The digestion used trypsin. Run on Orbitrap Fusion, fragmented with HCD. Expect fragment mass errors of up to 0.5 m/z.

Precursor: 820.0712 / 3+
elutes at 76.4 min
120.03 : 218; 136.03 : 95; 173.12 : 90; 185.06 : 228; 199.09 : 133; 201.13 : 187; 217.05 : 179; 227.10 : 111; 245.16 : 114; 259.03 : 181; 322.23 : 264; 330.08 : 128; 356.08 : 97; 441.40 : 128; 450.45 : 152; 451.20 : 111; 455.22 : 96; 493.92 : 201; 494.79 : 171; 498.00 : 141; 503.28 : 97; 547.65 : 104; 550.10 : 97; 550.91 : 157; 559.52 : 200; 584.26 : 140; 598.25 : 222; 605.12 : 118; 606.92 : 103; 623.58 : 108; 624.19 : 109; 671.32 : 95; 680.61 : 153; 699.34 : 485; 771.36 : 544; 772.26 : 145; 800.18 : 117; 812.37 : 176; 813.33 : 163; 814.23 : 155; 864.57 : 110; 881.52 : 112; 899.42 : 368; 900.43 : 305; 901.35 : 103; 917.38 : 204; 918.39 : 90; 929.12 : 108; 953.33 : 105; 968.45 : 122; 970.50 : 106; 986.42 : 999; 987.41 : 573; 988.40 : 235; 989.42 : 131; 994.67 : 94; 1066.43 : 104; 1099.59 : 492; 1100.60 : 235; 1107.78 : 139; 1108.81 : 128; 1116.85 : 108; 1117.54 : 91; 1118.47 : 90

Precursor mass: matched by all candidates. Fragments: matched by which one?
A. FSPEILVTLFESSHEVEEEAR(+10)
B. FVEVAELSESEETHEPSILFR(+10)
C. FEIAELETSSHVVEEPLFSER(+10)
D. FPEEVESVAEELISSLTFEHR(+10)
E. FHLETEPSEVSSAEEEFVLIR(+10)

D
Matched fragment ions of the b and y series: 2 for A, 1 for B, 5 for C, 23 for D and 3 for E.

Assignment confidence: 99%
Fragment annotation: {"y8": 986.42, "y8 isotope": 987.41, "y9": 1099.59, "y5": 699.34, "y7": 899.42, "y2": 322.23, "y9 isotope": 1100.60, "y1": 185.06, "y4": 598.25, "imm. F": 120.03, "b8": 917.38, "y8(2+)": 493.92, "b10(2+)": 559.52, "a2": 217.05, "y6": 812.37, "b12(2+)": 680.61, "b5-H2O": 584.26, "y19(2+)": 1107.78, "y8-H2O": 968.45, "b2": 245.16, "y3": 451.20, "b2-H2O": 227.10, "y15(2+)": 864.57, "b11(2+)": 624.19, "y16(2+)": 929.12, "y10(2+)": 606.92, "b4": 503.28, "b3-H2O": 356.08, "y11(2+) or b12-H2O(2+)": 671.32, "b10": 1117.54, "b8 isotope": 918.39}